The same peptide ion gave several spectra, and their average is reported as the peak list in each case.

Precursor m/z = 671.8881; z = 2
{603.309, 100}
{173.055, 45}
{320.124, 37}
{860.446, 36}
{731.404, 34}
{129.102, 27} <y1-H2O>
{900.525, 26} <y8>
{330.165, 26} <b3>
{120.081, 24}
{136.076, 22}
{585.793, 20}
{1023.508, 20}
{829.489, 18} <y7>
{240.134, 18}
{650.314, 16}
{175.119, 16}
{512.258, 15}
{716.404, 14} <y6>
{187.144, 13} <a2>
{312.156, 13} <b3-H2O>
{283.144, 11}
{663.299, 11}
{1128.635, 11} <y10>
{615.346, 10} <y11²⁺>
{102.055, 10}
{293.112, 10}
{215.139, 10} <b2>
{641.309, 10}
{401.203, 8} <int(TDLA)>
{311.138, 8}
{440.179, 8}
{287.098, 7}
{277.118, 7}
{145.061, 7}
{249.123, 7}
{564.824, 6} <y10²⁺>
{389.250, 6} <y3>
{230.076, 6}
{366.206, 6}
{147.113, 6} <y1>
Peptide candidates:
#1 LTDLALNNVNKK (90%)
#2 LTDLAINNVNKK (5%)
Formula: C58H103N17O19 | Monoisotopic mass: 1341.7616 Da | Stretches of unproven order: N7-V9, N10-K11

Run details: The biological material was derived from Escherichia coli. The method of fragmentation was HCD.